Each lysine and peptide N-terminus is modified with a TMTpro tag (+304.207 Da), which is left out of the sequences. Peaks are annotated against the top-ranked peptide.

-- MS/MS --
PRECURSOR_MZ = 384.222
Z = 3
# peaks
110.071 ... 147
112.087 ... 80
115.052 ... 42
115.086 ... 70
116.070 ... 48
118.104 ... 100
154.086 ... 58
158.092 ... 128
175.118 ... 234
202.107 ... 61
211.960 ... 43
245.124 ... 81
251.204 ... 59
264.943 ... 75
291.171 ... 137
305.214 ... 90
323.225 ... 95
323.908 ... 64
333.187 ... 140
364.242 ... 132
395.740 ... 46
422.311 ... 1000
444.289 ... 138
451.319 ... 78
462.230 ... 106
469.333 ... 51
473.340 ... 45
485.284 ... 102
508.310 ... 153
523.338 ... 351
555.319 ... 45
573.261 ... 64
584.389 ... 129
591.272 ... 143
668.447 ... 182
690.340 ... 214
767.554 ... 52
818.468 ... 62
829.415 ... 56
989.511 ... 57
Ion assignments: 175.118: y1 | 333.187: y3 | 462.230: y4 | 591.272: y5 | 690.340: y6 | 818.468: b4 | 158.092: y1-NH3 | 245.124: y2-NH3 | 573.261: y5-H2O | 112.087: imm. R-NH3 | 305.214: intact tag
Proposed peptide: RVEEASR
Conf.: 99%
Not ruled out: none close
Mods: only the fixed ones; Elemental formula: C41[13C]7H84N14[15N]2O16; Calculated monoisotopic mass: 1149.6427 Da; Matched intensity: 27%; Cleavages seen: 5 of 6; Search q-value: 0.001; Source protein: Nuclear pore glycoprotein p62 (Nup62, Q63850); Taxon: Mus musculus; Observed mass: 1149.644 Da; Residues whose order the peaks leave open: A5-S6

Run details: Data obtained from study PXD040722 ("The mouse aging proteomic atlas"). The analysed material came from Mus musculus. Conditions of this sample: strain: C57BL/6J; genotype: wild type; mixed in run: ages 6, 15, 24 and 30 months. The digest was prepared with trypsin. Instrument of acquisition: Orbitrap Fusion Lumos.